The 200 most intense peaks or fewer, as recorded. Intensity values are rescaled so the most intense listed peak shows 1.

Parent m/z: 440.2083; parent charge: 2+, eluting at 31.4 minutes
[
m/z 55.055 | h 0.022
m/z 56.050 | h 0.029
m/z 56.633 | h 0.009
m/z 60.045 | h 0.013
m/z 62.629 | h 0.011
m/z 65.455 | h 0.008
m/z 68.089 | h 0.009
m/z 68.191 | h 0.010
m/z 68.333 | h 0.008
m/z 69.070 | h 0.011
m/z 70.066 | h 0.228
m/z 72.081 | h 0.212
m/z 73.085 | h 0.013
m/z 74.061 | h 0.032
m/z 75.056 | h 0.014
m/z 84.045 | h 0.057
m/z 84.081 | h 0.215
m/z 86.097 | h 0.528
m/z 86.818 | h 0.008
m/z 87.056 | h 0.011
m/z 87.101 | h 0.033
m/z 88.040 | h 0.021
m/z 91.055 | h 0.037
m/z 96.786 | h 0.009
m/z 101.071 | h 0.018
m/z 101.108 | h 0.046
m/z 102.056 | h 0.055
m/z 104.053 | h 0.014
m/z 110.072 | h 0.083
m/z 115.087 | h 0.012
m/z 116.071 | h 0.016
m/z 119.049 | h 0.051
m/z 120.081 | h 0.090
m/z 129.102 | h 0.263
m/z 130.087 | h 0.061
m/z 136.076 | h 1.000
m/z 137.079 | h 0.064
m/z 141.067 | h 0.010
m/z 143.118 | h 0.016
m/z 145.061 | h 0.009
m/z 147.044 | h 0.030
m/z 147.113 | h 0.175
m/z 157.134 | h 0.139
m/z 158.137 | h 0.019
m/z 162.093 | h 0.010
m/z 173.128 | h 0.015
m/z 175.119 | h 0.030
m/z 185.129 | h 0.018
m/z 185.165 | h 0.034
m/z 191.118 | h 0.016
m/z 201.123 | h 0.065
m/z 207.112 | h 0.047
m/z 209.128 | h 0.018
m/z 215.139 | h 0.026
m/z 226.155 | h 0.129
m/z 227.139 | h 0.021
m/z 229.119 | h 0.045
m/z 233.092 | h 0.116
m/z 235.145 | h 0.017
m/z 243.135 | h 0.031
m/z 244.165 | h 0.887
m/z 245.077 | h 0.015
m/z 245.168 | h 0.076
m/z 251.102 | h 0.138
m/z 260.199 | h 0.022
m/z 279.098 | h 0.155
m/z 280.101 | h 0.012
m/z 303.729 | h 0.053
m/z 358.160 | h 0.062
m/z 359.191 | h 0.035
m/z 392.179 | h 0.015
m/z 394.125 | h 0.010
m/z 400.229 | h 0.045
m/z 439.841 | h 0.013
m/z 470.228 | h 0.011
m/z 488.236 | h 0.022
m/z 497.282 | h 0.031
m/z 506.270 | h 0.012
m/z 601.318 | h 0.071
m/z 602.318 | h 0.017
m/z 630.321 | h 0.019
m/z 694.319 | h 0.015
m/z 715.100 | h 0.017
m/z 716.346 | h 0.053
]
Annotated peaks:
y1	147.113
y2	244.165
y3	359.191
y4	488.236
y5	601.318
y6	716.346
b2	279.098
b3	392.179
y1-H2O	129.102
y1-NH3	130.087
y2-H2O	226.155
y2-NH3	227.139
y4-H2O	470.228
a2	251.102
DL-CO internal	201.123
LE-CO internal	215.139
DL internal	229.119
LE internal	243.135
ED internal	245.077
DLE internal	358.160
imm P	70.066
imm E-H2O	84.045
imm K-NH3	84.081
imm L/I	86.097
imm D	88.040
imm K	101.108
imm E	102.056
imm Y	136.076
imm L/I isotope	87.101
imm Y isotope	137.079
y2 isotope	245.168
b2 isotope	280.101
y5 isotope	602.318
Likeliest peptide: YDLEDPK
Estimated probability: 99%
Other contenders: n/a
Precursor mass error: -0.1 ppm; Cleavages seen: 6 of 6; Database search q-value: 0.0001; Protein's organism: Fructobacillus tropaeoli; Precursor neutral mass: 878.402 Da

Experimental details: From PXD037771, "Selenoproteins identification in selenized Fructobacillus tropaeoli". Sample origin: Fructobacillus tropaeoli. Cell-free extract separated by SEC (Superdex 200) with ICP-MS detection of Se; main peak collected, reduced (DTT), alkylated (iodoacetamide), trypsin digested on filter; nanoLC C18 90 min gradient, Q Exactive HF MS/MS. For digestion, trypsin was used. Recorded with HCD fragmentation (instrument: Q Exactive HF).